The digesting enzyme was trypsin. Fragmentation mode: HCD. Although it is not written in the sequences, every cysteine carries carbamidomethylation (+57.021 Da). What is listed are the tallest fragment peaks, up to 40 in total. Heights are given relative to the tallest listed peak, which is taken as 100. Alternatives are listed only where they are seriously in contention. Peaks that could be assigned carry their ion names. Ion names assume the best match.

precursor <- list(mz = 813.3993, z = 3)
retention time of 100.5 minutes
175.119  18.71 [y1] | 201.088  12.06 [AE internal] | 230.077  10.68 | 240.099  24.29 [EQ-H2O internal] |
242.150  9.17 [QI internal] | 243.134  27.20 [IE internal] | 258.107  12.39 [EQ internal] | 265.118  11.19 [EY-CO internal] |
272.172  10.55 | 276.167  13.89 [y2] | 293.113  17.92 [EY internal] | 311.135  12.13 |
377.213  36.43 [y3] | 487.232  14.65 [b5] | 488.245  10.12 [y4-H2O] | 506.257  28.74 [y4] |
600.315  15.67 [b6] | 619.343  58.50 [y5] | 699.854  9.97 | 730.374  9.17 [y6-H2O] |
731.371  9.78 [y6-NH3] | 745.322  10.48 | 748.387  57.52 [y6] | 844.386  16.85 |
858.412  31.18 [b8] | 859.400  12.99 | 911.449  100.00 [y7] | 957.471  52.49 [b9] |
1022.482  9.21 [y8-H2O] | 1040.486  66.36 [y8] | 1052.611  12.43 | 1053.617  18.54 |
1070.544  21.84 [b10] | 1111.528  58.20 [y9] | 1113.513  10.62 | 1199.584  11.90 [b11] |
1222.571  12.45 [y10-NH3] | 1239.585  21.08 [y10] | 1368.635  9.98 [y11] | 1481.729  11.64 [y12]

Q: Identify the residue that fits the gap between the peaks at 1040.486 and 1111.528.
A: Gap: 71.042 | Match: alanine (A) | Residue mass: 71.037

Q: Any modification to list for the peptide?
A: The answer is no.

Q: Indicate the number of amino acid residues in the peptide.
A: Residue count: 21.

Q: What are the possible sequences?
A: IGMGQIEEVIEQAEYELETTR [high, 99%]

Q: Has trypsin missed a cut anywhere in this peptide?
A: None present.